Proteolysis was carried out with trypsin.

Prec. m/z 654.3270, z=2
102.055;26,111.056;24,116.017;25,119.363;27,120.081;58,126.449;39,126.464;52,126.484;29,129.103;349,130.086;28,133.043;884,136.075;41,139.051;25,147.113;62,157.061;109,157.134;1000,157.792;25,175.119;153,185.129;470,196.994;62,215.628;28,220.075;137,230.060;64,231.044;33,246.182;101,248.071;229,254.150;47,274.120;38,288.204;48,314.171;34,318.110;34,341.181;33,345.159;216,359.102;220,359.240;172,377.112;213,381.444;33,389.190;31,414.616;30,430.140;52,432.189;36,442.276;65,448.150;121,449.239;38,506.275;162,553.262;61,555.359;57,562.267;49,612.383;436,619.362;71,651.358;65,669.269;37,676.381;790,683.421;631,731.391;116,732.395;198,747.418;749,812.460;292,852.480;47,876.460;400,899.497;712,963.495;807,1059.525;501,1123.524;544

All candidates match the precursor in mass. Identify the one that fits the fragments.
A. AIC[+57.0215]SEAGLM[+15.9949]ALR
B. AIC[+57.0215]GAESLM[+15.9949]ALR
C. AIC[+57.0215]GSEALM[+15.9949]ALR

Candidate A. Matched b and y ions stand at 14 for A, 10 for B and 10 for C.

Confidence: confident
Explained peaks:
102.055 → imm. E
133.043 → imm. C(cam)
157.134 → a2
175.119 → y1
185.129 → b2
220.075 → int(C[+57.0215]S-28)
230.060 → int(C[+57.0215]S-18)
248.071 → int(C[+57.0215]S)
274.120 → int(IC[+57.0215])
288.204 → y2
345.159 → b3
359.102 → int(C[+57.0215]SE-18)
359.240 → y3
377.112 → int(C[+57.0215]SE)
432.189 → b4
442.276 → y4-64
448.150 → int(C[+57.0215]SEA)
506.275 → y4
553.262 → y10-18(2+)
555.359 → y5-64
562.267 → y10(2+)
612.383 → y6-64
619.362 → y5
676.381 → y6
683.421 → y7-64
747.418 → y7
812.460 → y8-64
876.460 → y8
899.497 → y9-64
963.495 → y9
1059.525 → y10-64
1123.524 → y10